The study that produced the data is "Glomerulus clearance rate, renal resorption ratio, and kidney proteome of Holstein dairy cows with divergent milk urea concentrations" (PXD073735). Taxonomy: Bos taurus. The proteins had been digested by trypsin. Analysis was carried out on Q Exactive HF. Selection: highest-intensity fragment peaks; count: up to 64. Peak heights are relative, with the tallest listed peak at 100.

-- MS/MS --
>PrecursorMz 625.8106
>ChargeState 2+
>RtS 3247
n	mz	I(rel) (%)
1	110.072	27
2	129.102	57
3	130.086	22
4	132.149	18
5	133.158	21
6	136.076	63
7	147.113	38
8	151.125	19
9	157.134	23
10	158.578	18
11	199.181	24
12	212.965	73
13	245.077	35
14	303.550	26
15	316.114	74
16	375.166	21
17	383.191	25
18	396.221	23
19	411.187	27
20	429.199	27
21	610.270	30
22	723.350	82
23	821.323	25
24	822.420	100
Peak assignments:
y1-H2O: 129.102
y1-NH3: 130.086
y1: 147.113
b2: 245.077
b3: 316.114
b4-H2O: 411.187
b4: 429.199
y5: 610.270
y6: 723.350
y7: 822.420
First choice: EDAIVLC(pam)SMAK (confident)
Modified residues: propionamide on C7 | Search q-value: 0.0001 | Protein match: Isobutyryl-CoA dehydrogenase, mitochondrial (ACAD8, Q0NXR6) | Position in protein: 346-356 | Species: Bos taurus